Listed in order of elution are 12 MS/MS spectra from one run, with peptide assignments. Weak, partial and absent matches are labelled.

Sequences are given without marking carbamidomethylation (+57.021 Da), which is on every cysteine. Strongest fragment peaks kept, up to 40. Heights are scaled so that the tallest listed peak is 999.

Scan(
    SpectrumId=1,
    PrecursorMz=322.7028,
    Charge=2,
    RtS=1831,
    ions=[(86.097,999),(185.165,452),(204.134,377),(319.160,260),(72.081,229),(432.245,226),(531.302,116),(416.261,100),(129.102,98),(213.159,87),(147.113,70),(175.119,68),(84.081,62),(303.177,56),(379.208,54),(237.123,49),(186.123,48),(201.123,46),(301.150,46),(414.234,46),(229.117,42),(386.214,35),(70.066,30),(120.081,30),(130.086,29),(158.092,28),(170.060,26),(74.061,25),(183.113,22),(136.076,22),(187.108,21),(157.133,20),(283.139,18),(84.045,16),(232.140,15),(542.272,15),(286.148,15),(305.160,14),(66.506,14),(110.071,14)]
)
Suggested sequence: no confident match

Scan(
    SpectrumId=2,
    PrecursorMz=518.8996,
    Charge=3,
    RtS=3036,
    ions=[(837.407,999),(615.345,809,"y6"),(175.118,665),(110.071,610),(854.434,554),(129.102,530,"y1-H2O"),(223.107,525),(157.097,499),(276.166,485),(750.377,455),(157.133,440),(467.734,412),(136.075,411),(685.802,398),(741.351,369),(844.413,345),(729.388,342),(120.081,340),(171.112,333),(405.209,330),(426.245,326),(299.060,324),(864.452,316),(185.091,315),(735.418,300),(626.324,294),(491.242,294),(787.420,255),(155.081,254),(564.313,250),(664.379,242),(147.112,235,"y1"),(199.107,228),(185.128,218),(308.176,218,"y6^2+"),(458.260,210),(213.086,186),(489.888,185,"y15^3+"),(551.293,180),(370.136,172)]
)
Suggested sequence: SSNTDSSSSSSPGNIK [tentative, 55%]

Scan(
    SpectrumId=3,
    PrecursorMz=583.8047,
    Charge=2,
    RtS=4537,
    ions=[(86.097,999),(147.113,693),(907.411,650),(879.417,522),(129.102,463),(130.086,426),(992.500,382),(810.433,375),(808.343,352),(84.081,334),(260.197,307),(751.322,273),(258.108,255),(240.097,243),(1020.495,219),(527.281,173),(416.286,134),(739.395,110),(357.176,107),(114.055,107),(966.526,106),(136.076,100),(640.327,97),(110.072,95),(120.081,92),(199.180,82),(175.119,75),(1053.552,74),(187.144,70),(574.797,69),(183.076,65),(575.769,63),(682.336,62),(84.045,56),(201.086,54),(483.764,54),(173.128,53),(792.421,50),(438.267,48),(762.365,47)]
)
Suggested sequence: no peptide assigned

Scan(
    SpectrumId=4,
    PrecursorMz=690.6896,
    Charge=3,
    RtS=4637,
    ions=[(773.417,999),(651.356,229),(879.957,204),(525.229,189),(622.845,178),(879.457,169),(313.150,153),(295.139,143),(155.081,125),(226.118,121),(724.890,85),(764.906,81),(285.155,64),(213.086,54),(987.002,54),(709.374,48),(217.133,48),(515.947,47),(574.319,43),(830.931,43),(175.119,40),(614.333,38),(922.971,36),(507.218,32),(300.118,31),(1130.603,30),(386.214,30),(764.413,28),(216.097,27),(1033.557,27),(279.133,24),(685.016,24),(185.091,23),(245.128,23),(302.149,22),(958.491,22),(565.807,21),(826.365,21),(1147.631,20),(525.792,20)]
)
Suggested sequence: no reliable match

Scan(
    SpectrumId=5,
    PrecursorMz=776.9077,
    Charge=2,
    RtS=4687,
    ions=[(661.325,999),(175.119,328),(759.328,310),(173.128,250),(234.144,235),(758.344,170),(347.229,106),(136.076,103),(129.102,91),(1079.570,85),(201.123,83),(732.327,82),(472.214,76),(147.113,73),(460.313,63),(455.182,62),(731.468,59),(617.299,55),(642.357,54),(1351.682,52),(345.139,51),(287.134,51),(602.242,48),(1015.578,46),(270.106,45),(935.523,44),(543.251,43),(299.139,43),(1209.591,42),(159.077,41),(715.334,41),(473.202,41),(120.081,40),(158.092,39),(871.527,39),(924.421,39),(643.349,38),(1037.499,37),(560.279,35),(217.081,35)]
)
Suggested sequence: no peptide assigned

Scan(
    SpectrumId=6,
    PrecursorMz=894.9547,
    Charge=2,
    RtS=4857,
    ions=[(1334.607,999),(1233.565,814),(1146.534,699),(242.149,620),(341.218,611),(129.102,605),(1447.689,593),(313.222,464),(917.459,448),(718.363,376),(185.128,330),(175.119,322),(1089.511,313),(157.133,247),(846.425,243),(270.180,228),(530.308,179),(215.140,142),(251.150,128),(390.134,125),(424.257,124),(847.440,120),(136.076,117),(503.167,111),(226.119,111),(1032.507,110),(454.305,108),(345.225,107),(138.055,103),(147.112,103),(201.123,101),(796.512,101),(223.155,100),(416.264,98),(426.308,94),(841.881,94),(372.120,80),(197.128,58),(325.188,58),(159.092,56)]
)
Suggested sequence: unidentified
Several fragments fit a peptide of similar m/z: AIGVLTSGGDAQGMNAAVR [z=2] - y1 175.119, b2 185.128, b3 242.149, b4 341.218, y3 345.225, y4 416.264, b5 454.305, y5 530.308, y7 718.363, y8 846.425, y9 917.459, y11 1089.511, y12 1146.534, y13 1233.565, y14 1334.607, y15 1447.689

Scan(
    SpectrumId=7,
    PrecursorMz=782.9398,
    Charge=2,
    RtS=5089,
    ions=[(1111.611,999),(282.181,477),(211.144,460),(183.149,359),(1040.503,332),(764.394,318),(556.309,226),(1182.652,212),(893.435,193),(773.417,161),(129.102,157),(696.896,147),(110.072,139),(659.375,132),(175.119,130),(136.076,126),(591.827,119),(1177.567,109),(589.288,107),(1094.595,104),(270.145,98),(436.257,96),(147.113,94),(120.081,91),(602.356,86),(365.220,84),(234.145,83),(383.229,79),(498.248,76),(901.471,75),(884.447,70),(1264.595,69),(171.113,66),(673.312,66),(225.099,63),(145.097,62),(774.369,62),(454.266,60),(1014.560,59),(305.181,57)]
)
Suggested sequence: no peptide assigned
Several fragments fit a peptide of similar m/z: VAMSHFEPSEYIR [z=2] - b2 171.113, y1 175.119, b6 673.312, y6 764.394, y7 893.435, y8 1040.503, y9 1177.567, y10 1264.595

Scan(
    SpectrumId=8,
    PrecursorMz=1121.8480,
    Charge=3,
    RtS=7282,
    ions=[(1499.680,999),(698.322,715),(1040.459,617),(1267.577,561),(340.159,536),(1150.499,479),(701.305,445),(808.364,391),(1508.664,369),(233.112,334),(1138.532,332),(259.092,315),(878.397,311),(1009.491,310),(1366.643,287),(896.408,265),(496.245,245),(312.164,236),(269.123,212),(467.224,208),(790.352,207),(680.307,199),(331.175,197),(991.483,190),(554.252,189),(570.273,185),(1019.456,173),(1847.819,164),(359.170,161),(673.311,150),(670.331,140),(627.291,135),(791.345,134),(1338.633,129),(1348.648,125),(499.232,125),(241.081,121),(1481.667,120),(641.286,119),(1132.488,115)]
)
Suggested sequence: none found

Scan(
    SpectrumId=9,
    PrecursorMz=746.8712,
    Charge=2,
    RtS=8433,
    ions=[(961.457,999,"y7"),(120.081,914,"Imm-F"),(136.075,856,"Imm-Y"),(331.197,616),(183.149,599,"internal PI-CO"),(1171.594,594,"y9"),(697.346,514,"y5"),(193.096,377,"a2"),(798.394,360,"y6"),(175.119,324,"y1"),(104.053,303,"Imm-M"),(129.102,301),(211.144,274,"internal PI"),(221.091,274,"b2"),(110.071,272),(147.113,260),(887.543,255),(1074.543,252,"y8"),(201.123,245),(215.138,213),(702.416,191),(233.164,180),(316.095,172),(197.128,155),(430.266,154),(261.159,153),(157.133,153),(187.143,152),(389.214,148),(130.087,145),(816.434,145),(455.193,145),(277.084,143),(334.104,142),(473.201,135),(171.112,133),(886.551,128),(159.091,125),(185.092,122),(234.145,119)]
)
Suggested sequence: GYTPIYTPFFMR [fairly confident, 95%]
Calculated mass: 1491.7221 Da
Precursor mass error: +3.9 ppm
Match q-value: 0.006

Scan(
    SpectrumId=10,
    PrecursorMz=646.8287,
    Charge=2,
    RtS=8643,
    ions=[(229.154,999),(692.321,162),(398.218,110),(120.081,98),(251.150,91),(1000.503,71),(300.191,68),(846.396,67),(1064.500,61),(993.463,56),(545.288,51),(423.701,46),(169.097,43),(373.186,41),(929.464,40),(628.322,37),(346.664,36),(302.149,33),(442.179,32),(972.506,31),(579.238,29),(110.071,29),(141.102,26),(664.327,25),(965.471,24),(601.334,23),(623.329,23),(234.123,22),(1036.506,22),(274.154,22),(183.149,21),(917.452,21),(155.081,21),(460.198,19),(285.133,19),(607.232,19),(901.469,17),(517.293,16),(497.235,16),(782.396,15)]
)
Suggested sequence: none found

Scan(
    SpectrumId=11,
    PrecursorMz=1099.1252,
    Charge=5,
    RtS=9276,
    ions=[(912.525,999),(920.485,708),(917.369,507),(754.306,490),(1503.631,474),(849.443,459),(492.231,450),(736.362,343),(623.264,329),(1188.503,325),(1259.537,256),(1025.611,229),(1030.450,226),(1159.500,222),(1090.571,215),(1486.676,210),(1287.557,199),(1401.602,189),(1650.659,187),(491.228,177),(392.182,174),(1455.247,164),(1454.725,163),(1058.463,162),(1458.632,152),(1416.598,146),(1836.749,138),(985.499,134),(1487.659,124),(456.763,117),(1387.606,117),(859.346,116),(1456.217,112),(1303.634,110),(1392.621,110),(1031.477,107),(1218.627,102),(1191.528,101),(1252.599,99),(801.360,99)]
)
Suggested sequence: unidentified

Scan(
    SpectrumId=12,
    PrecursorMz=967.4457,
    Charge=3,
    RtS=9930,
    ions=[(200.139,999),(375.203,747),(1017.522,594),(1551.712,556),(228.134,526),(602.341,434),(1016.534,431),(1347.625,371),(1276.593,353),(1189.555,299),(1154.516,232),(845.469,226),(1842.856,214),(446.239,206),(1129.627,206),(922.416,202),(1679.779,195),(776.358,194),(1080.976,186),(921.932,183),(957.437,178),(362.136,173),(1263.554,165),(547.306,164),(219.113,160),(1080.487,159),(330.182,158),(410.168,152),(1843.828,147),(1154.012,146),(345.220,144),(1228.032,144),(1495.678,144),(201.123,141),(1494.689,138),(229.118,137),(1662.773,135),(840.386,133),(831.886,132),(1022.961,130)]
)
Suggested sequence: unknown

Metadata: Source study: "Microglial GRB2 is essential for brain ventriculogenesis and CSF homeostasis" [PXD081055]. Material from Mus musculus was analysed. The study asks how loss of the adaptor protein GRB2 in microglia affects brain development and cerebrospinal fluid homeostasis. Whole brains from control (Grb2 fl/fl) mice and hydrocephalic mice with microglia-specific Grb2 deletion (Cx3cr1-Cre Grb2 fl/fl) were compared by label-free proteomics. Experimental condition: material: whole brain; genotype: wild type (Grb2 fl/fl control). Digest: trypsin. The peptide ions were fragmented by HCD; the mass spectrometer was Q Exactive Plus.